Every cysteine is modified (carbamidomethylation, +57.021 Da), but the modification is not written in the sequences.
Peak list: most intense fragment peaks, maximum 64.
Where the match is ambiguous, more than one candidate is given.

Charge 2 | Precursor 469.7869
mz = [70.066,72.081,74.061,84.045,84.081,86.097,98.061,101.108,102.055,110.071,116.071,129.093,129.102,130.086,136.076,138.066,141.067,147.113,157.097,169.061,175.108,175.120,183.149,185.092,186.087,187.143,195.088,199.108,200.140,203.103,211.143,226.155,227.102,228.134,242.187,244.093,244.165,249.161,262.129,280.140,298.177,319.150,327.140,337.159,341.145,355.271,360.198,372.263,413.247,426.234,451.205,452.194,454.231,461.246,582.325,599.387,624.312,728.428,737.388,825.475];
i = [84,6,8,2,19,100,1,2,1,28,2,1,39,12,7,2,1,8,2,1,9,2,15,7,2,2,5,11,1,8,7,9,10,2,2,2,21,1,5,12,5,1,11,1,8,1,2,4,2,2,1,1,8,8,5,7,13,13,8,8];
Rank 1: LPENLKPK (0.99)
Modified residues: none; Theoretical neutral mass: 937.5597 Da; Mass error: -0.4 ppm; Explained intensity: 71%; Protein match: Glucokinase (glk, P0A6V9); Protein's organism: Escherichia coli; Neutral mass: 937.559 Da
Fragment annotation: immonium P = 70.066; immonium E-18 = 84.045; immonium K-17 = 84.081; immonium L/I = 86.097; immonium K = 101.108; immonium E = 102.055; y1-18 = 129.102; y1-17 = 130.086; y1 = 147.113; a2 = 183.149; internal PE-28 = 199.108; internal NL-28 = 200.140; b2 = 211.143; y2-18 = 226.155; internal PE = 227.102; internal NL = 228.134; internal LK = 242.187; internal EN = 244.093; y2 = 244.165; internal PEN = 341.145; y3 = 372.263; y7^2 = 413.247; a4 = 426.234; b4 = 454.231; internal PENLK = 582.325; y5 = 599.387; y6 = 728.428; y7 = 825.475

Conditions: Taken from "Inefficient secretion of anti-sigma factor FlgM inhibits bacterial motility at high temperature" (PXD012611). Sample: Escherichia coli. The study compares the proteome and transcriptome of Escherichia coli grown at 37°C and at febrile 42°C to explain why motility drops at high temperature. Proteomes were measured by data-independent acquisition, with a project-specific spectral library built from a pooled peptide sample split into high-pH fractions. Sample conditions: run type: fraction series; material: cells; pool: peptides of all growth temperatures (37°C and 42°C); extract: high pH reversed-phase peptide fraction. Digestion protease: trypsin. Instrument | Q Exactive.